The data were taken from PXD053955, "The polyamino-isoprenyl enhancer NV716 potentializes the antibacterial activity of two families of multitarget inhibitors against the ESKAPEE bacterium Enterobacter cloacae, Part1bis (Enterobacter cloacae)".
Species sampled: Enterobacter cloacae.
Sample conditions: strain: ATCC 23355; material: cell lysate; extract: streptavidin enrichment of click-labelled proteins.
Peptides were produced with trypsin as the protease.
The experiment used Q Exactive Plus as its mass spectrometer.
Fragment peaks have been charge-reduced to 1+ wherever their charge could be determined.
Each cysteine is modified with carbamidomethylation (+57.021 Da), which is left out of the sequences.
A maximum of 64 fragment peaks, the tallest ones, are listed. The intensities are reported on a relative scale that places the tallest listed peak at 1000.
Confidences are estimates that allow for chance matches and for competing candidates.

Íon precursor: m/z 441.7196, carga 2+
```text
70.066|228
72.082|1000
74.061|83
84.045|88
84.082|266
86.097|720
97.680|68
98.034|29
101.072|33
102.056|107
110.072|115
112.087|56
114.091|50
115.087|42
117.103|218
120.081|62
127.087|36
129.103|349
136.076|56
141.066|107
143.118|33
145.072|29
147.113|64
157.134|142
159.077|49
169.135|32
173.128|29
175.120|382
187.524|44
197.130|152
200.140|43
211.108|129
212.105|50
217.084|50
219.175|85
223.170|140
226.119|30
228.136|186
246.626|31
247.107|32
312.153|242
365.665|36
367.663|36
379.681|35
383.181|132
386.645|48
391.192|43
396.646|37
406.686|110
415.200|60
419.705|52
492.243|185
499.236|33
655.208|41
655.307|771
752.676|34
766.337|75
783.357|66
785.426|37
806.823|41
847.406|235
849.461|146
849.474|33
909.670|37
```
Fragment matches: 72.08 (immonium V); 74.06 (immonium T); 84.05 (immonium E-H2O); 101.07 (immonium Q); 102.06 (immonium E); 112.09 (immonium R-NH3); 136.08 (immonium Y); 175.12 (y1); 200.14 (a2); 211.11 (b2-NH3); 228.14 (b2); 246.63 (y4^2); 383.18 (y6-H2O^2); 391.19 (b3); 492.24 (b4); 655.31 (y5); 766.34 (y6-NH3); 783.36 (y6)
Assignment: VQYTSER
Probability: 98%
Competing matches: none
Formula: C37H59N11O14; Calculated monoisotopic mass: 881.4243 Da; Precursor error: +0.4 ppm; Explained intensity: 43%; Backbone bonds with an ion: 5 of 6; Residues whose order the peaks leave open: S5-E6